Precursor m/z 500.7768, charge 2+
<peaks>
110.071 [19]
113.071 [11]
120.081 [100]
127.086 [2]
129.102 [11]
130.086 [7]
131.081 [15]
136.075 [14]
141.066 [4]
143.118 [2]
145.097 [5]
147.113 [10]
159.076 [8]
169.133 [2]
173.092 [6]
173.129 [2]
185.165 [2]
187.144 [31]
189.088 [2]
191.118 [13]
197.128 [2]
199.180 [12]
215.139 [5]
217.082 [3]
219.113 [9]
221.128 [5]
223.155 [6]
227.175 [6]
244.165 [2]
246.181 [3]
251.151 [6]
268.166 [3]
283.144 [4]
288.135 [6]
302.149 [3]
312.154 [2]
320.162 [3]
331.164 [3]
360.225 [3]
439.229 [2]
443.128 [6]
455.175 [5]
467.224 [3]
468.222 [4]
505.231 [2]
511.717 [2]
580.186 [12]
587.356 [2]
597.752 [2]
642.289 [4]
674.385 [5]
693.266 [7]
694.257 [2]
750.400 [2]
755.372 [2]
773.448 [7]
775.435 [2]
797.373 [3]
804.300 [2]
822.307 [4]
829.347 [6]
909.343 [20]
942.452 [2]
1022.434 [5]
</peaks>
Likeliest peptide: HLFDEIVK (unlikely)
Neutral mass: 999.539 Da
Fragment assignments: imm(F) at 120.08, imm(H) at 110.07, y1-H2O at 129.10, y1 at 147.11, y1-NH3 at 130.09, b2 at 251.15, a2 at 223.16, b5 at 642.29, y2 at 246.18, b6 at 755.37, y6 at 750.40, LFDE internal at 505.23

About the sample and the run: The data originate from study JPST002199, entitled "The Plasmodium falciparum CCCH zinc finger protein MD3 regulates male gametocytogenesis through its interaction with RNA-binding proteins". The study asks how the CCCH zinc finger protein MD3 controls male gametocyte development in Plasmodium falciparum. Proximity labelling (BioID) of MD3 in gametocytes, followed by mass spectrometry of the biotinylated proteins, was used to map its interaction network. Conditions of this sample: organism: Plasmodium falciparum. Protein digestion was performed with trypsin. Tandem mass spectra were obtained by HCD.